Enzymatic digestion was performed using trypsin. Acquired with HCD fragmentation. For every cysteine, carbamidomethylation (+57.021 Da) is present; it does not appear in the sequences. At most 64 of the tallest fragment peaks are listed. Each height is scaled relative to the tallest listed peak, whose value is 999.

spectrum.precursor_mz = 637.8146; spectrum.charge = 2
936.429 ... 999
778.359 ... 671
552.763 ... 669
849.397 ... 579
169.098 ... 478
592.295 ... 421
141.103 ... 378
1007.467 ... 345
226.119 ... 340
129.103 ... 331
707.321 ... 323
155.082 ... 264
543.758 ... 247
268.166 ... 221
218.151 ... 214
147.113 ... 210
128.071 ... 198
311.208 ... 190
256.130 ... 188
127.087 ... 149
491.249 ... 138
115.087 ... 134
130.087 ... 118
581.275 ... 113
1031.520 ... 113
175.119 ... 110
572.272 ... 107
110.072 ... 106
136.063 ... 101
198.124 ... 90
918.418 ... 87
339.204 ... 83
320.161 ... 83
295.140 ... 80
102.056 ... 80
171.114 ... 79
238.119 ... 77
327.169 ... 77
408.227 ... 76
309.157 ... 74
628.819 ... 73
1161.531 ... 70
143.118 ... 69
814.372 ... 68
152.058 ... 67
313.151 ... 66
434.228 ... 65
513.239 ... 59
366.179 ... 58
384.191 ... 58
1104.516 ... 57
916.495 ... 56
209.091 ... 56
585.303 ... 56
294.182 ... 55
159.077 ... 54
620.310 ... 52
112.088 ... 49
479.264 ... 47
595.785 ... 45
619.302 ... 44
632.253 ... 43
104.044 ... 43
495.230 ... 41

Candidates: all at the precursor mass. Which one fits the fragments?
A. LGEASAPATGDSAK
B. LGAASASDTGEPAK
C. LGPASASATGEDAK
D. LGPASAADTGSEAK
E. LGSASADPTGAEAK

D, which is LGPASAADTGSEAK. The matched b and y ions number 7 for A, 7 for B, 13 for C, 17 for D and 7 for E.

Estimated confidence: high
Peak labels:
102.056 → imm(E)
127.087 → internal GP-28
129.103 → y1-18
130.087 → y1-17
141.103 → internal PA-28
143.118 → a2
147.113 → y1
155.082 → internal GP
159.077 → internal AS
169.098 → internal PA
171.114 → b2
218.151 → y2
226.119 → internal GPA
238.119 → internal PAS-18
256.130 → internal PAS
268.166 → b3
311.208 → a4
313.151 → internal GPAS
327.169 → internal PASA
339.204 → b4
408.227 → b5-18
434.228 → y4
479.264 → b6-18
491.249 → y5
495.230 → y11-18^2+
543.758 → y12-18^2+
552.763 → y12^2+
572.272 → y13-18^2+
581.275 → y13^2+
592.295 → y6
707.321 → y7
778.359 → y8
849.397 → y9
918.418 → y10-18
936.429 → y10
1007.467 → y11
1104.516 → y12
1161.531 → y13